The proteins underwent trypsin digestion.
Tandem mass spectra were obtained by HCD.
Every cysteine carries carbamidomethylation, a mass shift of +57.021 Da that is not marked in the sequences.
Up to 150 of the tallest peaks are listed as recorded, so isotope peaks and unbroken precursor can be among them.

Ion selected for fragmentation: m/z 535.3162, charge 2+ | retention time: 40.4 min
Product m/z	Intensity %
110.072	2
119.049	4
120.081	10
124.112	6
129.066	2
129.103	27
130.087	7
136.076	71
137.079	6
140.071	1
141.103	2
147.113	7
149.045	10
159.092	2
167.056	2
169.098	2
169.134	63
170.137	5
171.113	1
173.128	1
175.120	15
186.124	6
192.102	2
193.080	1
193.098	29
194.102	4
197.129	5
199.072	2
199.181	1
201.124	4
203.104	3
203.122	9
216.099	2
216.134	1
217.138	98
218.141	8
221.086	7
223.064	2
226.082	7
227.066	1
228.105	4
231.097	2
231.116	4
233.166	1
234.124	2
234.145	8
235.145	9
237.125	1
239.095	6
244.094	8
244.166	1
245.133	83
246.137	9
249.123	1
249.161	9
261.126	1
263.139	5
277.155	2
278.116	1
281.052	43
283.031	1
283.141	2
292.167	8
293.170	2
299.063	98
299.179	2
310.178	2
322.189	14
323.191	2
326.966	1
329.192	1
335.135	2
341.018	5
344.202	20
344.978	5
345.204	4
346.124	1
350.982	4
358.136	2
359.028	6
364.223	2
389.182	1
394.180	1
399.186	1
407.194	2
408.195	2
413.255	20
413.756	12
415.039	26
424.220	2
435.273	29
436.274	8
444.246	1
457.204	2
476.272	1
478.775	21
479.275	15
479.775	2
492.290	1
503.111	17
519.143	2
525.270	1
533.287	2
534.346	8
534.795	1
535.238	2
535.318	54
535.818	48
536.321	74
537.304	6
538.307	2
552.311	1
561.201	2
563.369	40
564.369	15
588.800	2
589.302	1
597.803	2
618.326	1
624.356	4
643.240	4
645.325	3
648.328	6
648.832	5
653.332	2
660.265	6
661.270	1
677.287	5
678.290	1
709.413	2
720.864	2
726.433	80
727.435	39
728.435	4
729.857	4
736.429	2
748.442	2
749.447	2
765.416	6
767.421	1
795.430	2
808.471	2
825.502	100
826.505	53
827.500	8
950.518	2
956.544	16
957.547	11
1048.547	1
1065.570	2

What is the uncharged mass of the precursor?
1068.618 Da [(m/z − 1.00728) × 2].

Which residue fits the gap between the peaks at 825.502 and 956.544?
It works out to 131.042, which fits methionine (M) (residue mass 131.040).

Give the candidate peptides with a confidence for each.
{"IMVYKIFR": "99%"}

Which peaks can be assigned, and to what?
120.081 Imm-F, 136.076 Imm-Y, 137.079 Imm-Y 13C, 175.120 y1, 203.122 internal-MV-CO, 217.138 a2, 218.141 a2 13C, 231.116 internal-MV, 235.145 internal-VY-CO, 245.133 b2, 246.137 b2 13C, 263.139 internal-VY, 292.167 internal-YK, 293.170 internal-YK 13C, 322.189 y2, 323.191 y2 13C, 344.202 b3, 345.204 b3 13C, 394.180 internal-MVY, 413.255 y6 2+, 413.756 y6 2+ 13C, 435.273 y3, 436.274 y3 13C, 478.775 y7 2+, 479.275 y7 2+ 13C, 479.775 y7 2+ 13C2, 535.318 parent 2+, 535.818 parent 2+ 13C, 563.369 y4, 564.369 y4 13C, 709.413 y5-NH3, 726.433 y5, 727.435 y5 13C, 728.435 y5 13C2, 748.442 b6, 808.471 y6-NH3, 825.502 y6, 826.505 y6 13C, 956.544 y7, 957.547 y7 13C